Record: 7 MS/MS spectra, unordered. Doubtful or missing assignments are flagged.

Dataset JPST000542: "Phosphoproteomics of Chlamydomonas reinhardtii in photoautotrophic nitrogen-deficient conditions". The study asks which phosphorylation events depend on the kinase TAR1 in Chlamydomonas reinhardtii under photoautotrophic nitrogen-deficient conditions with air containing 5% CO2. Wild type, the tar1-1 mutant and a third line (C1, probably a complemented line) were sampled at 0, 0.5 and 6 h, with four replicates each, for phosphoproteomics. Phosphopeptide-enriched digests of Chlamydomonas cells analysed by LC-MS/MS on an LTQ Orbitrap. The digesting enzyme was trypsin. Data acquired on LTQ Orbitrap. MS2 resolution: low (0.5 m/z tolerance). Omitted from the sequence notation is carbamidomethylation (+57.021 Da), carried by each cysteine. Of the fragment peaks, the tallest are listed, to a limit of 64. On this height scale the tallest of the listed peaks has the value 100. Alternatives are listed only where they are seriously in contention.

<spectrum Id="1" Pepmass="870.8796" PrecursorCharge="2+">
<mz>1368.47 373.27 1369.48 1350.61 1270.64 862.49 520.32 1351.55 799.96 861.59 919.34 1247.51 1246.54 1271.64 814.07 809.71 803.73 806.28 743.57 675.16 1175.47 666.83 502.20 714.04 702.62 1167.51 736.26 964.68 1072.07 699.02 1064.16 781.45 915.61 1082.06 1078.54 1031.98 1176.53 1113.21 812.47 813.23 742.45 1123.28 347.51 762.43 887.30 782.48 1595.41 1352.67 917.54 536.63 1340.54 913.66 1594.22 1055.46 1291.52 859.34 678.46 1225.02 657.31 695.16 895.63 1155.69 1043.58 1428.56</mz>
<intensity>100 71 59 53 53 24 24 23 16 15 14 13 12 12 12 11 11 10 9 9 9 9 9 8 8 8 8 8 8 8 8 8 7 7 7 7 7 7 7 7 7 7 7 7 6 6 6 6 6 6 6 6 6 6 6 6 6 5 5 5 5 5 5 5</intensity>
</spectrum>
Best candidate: SFIFATDS(ph)NSAFPEK (confidence 55%); else SFIFAT(ph)DSNSAFPEK (confidence 25%); else SFIFATDSNS(ph)AFPEK (confidence 15%)
The peaks do not settle the modification site.
Labelled peaks, taking the likeliest candidate: y3 (373.27), y4-H2O (502.20), y4 (520.32), y6 (678.46), y10 (1175.47), y10 isotope (1176.53), y11 (1246.54), b12-H3PO4 (1270.64), b12-H3PO4 isotope (1271.64), a12 (1340.54), b12-H2O (1350.61), b12 (1368.47), b12 isotope (1369.48)

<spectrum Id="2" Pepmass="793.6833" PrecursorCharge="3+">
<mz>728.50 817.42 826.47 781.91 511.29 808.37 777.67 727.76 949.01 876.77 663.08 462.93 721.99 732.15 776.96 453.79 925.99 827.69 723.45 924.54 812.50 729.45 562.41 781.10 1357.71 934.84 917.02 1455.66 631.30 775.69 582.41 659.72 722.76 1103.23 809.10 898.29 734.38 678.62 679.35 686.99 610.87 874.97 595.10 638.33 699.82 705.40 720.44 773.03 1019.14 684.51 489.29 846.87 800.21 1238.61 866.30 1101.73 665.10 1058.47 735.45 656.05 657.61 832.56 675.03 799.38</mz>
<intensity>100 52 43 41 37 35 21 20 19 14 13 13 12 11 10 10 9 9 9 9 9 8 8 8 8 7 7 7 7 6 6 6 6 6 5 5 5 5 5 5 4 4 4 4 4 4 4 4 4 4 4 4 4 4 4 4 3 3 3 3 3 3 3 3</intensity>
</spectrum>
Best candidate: (pyro)-QELESLRS(ph)NS(ph)PAPASSAPAPAR (confidence 50%); else (pyro)-QELES(ph)LRSNS(ph)PAPASSAPAPAR (confidence 45%)
The peaks do not settle the modification site.
Labelled peaks, taking the likeliest candidate: y10 2+ (462.93), y5 (511.29), y6 (582.41), y14-H3PO4 2+ (638.33), b12-H3PO4 2+ (679.35), y15-H3PO4 2+ (721.99), b13-H3PO4 2+ (727.76), b12 2+ (728.50), b13 2+ (776.96), y16-H3PO4 2+ (800.21), b14 2+ (812.50), y10 (924.54), b17-H2O 2+ (925.99), y18 2+ (949.01), b21 2+ (1103.23), b12-H3PO4 (1357.71), b12 (1455.66)

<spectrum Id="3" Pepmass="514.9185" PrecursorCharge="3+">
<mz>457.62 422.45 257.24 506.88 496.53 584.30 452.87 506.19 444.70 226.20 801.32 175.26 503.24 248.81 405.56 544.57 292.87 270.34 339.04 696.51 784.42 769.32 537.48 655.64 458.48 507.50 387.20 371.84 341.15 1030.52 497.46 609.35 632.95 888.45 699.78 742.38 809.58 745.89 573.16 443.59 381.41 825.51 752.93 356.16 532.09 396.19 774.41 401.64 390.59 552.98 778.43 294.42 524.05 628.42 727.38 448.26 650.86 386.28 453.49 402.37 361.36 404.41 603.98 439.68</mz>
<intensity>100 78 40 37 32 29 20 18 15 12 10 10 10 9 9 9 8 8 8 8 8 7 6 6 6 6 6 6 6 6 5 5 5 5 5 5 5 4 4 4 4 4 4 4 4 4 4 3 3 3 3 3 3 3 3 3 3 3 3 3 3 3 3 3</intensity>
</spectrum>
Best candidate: RLSGSGY(ph)SAAPQLR (confidence 40%); else RLSGS(ph)GYSAAPQLR (confidence 30%); else RLS(ph)GSGYSAAPQLR (confidence 30%)
The peaks do not settle the modification site.
Labelled peaks, taking the likeliest candidate: y1 (175.26), y4 2+ (257.24), y5 2+ (292.87), y7 2+ (371.84), b8 2+ (444.70), b10-H2O 2+ (506.88), y5 (584.30), y6 (655.64), b7 (801.32), b8 (888.45), b10 (1030.52)

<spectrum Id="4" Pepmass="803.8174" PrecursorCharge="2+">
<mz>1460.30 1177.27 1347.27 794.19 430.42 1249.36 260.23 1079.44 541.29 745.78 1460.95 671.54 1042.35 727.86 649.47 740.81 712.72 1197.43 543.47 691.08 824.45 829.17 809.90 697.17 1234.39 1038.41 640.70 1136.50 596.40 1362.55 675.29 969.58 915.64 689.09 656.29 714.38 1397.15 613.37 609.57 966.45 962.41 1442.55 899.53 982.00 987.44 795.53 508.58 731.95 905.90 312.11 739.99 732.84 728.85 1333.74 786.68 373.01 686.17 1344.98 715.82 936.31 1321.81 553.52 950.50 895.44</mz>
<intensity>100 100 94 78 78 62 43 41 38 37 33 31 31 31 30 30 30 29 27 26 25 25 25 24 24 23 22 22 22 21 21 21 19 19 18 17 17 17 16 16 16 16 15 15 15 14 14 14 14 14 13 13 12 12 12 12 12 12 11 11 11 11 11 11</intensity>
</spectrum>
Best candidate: (ac)-AS(ph)ES(ph)DDEQLGLLK (confidence 99%)
Modifications: acetylation on the N-terminus, phosphorylation on S2 and phosphorylation on S4
Formula: C60H101N15O32P2
Calculated monoisotopic mass: 1605.6212 Da
Intensity explained: 38%
Bond coverage: 7 of 12
Labelled peaks: y2 (260.23), b3-H3PO4 (312.11), y4 (430.42), y5 (543.47), y6 (671.54), y8 (915.64), b7 (936.31), b8-H3PO4 (966.45), b9-H3PO4 (1079.44), b10-H3PO4 (1136.50), b9 (1177.27), y10 (1197.43), b10 (1234.39), b11-H3PO4 (1249.36), b11 (1347.27), b12-H3PO4 (1362.55), b12-H2O (1442.55)

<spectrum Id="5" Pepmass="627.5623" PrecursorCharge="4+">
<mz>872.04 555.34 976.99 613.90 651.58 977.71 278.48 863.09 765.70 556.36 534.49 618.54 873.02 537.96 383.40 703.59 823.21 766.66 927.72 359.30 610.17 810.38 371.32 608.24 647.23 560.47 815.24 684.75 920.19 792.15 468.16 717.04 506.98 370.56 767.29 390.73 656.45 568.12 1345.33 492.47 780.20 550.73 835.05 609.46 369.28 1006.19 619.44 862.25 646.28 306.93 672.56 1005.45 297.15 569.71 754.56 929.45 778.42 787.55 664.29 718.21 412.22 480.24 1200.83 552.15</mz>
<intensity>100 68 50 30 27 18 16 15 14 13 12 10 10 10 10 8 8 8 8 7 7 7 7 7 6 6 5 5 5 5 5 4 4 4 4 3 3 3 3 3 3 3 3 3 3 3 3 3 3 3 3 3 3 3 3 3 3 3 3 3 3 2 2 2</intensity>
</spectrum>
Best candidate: AAGPASGGATAS(ph)TDEHAPLPLPVLAR (confidence 55%); else AAGPASGGATAST(ph)DEHAPLPLPVLAR (confidence 25%); else AAGPASGGAT(ph)ASTDEHAPLPLPVLAR (confidence 5%)
The peaks do not settle the modification site.
Labelled peaks, taking the likeliest candidate: y5 2+ (278.48), b4 (297.15), y3 (359.30), y7 2+ (383.40), y5 (555.34), y5 isotope (556.36), b15-H3PO4 2+ (613.90), b19-H3PO4 2+ (823.21), y16-H3PO4 2+ (835.05), b19-H2O 2+ (863.09), b19 2+ (872.04), b21 2+ (976.99)

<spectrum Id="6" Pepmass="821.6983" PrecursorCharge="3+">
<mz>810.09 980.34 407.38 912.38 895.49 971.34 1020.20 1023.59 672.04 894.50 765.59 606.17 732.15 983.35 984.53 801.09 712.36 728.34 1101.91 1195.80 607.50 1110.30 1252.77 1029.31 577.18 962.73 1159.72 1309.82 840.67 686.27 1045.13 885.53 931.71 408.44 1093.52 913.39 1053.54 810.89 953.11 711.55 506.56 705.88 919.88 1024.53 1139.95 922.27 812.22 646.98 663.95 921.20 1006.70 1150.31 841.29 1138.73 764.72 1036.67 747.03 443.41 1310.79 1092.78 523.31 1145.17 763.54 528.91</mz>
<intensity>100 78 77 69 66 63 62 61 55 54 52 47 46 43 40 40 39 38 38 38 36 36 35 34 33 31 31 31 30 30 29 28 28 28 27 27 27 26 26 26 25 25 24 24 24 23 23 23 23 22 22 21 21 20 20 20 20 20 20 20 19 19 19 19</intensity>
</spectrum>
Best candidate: APRES(ph)YGAAGNGGGDEEGTTVFIK (confidence 95%)
Modifications: phosphorylation on S5
Formula: C101H156N29O41P
Calculated monoisotopic mass: 2462.0751 Da
Intensity explained: 55%
Bond coverage: 16 of 23
Labelled peaks: y3 (407.38), y3 isotope (408.44), b9-H3PO4 2+ (443.41), y4 (506.56), b5-H3PO4 (523.31), b11-H3PO4 2+ (528.91), b12 2+ (606.17), y5 (607.50), b15-H3PO4 2+ (672.04), y14 2+ (712.36), y7 (765.59), b17-H3PO4 2+ (801.09), y17 2+ (812.22), y18 2+ (840.67), b9-H3PO4 (885.53), y8 (894.50), b8 (912.38), b8 isotope (913.39), y19 2+ (922.27), b21-H3PO4 2+ (980.34), b9 (983.35), y9-NH3 (1006.70), y9 (1023.59), y9 isotope (1024.53), b21 2+ (1029.31), b22-H3PO4 2+ (1053.54), b22-H2O 2+ (1093.52), b23-H3PO4 2+ (1110.30), y10 (1138.73), b23-H2O 2+ (1150.31), y11 (1195.80), y12 (1252.77), y13 (1309.82), y13 isotope (1310.79)

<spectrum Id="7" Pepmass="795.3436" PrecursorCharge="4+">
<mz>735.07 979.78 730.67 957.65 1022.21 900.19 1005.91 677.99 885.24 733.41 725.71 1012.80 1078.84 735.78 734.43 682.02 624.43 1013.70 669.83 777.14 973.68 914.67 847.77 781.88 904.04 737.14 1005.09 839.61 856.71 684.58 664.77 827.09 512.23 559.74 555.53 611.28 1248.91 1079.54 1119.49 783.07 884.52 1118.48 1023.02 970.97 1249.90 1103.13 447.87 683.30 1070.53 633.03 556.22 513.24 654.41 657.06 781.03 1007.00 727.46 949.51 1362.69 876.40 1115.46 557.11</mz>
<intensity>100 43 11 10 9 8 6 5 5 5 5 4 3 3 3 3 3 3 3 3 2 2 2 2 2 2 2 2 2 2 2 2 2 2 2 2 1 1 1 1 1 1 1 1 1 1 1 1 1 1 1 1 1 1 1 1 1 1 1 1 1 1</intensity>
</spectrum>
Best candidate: ELPGERDPELEDSEVEDEPETERS(ph)PSK (confidence 80%); else ELPGERDPELEDSEVEDEPETERSPS(ph)K (confidence 15%)
The peaks do not settle the modification site.
Labelled peaks, taking the likeliest candidate: y11 2+ (677.99), b15-H2O 2+ (839.61), y22 3+ (885.24), y15 2+ (900.19), b16-H2O 2+ (904.04), y16 2+ (957.65), y25 3+ (979.78), y17 2+ (1022.21), y18 2+ (1078.84)